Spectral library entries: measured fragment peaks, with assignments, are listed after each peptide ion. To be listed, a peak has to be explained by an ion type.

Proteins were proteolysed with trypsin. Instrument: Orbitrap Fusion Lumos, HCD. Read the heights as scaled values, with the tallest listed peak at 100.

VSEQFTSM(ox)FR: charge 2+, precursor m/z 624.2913
101.071 (11) <Imm-Q>
102.055 (21) <Imm-E>
120.081 (30) <Imm-F>
159.113 (44) <a(2)>
169.097 (28) <b(2)-18>
175.119 (39) <y(1)>
187.107 (42) <b(2)>
189.087 (19) <TS internal>
199.071 (17) <SE-18 internal>
217.082 (31) <SE internal>
240.098 (42) <EQ-18 internal>
258.108 (23) <EQ internal>
298.140 (50) <b(3)-18>
322.187 (24) <y(2)>
327.130 (10) <SEQ-18 internal>
345.140 (32) <SEQ internal>
444.209 (10) <b(4)>
457.713 (36) <y(7)-18^2>
469.223 (17) <y(3)>
492.256 (28) <y(4)-64>
556.254 (73) <y(4)>
593.304 (53) <y(5)-64>
657.302 (100) <y(5)>
740.372 (59) <y(6)-64>
804.370 (85) <y(6)>
868.430 (25) <y(7)-64>
915.403 (12) <y(7)-17>
932.430 (21) <y(7)>
Confidence: 0.99

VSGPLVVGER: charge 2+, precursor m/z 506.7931
84.044 (19) <Imm-E-18>
86.096 (73) <Imm-L/I>
102.055 (25) <Imm-E>
159.112 (32) <a(2)>
169.097 (13) <b(2)-18>
175.119 (48) <y(1)>
187.107 (19) <b(2)>
226.118 (13) <b(3)-18>
242.113 (8) <SGP internal>
268.165 (23) <GPL internal>
355.197 (9) <SGPL internal>
361.182 (41) <y(3)>
367.234 (8) <GPLV internal>
385.231 (34) <y(7)^2>
460.251 (100) <y(4)>
559.319 (74) <y(5)>
672.402 (28) <y(6)>
769.455 (16) <y(7)>
826.476 (33) <y(8)>
913.507 (20) <y(9)>
Confidence: 0.99